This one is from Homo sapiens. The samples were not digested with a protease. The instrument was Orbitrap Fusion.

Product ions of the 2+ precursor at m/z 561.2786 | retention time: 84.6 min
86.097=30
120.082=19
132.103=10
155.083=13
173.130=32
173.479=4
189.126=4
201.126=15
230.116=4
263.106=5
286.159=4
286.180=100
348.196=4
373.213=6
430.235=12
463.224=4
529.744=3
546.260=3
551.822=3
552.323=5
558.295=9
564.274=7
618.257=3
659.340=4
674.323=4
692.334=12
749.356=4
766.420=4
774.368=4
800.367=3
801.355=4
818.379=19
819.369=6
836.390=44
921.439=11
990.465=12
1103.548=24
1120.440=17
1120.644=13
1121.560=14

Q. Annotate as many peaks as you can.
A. 286.180: y3, 836.390: b8, 173.130: a2, 86.097: immonium L/I, 120.082: immonium F, 818.379: b8-H2O, 201.126: b2, 1121.560: parent, 155.083: internal PG, 692.334: b6, 990.465: b10, 430.235: y5, 921.439: y9, 132.103: y1, 558.295: y6, 564.274: b5, 373.213: y4, 819.369: b8-NH3, 263.106: internal FD, 659.340: y7, 674.323: b6-H2O, 189.126: y2, 463.224: b4, 749.356: b7, 230.116: internal TQ, 774.368: y8, 348.196: b3, 546.260: b5-H2O

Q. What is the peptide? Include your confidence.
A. SLFDTQGSPGL
Conf.: almost certain

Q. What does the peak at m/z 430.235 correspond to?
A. m/z 430.235 represents y5, namely the last 5 residues (GSPGL), charge 1+.